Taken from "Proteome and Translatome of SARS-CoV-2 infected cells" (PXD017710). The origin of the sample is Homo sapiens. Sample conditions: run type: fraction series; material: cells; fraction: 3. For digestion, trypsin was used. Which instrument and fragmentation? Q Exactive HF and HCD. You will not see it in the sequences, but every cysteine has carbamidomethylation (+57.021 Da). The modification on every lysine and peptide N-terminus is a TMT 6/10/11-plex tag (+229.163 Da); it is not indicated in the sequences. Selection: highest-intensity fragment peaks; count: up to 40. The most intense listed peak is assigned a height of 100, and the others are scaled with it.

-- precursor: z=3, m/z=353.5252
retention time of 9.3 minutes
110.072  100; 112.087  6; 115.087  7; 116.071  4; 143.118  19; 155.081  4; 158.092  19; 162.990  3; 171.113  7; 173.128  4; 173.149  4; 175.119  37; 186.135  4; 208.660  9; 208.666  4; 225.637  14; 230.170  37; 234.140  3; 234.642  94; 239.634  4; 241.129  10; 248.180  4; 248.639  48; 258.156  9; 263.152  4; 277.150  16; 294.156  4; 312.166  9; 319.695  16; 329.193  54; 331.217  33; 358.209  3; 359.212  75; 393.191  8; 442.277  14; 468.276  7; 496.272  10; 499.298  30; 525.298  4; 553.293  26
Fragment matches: y1 175.119, y3 393.191, b1 359.212, b2 496.272, b2++ 248.639, b3 553.293, b3++ 277.150, y1-NH3 158.092, y2-CH4SO 258.156, y3-CH4SO 329.193, y4-CH4SO 442.277, y5-CH4SO 499.298, b2-H2O++ 239.634, a1 331.217, a2 468.276, a3 525.298, int(GI-CO) 143.118, int(GI) 171.113, imm. H 110.072, imm. R-NH3 112.087, intact tag 230.170
Peptide call: EHGIAM(ox)R
Certainty: 95%
Chemical formula: C41[13C]4H76N13[15N]O13S | Calculated mass: 1057.5542 Da | Mass error: -0.4 ppm | Backbone bonds with an ion: 5 of 6 | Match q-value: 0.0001 | Protein's organism: Homo sapiens | Neutral mass: 1057.554 Da | Stretches of unproven order: A5-M6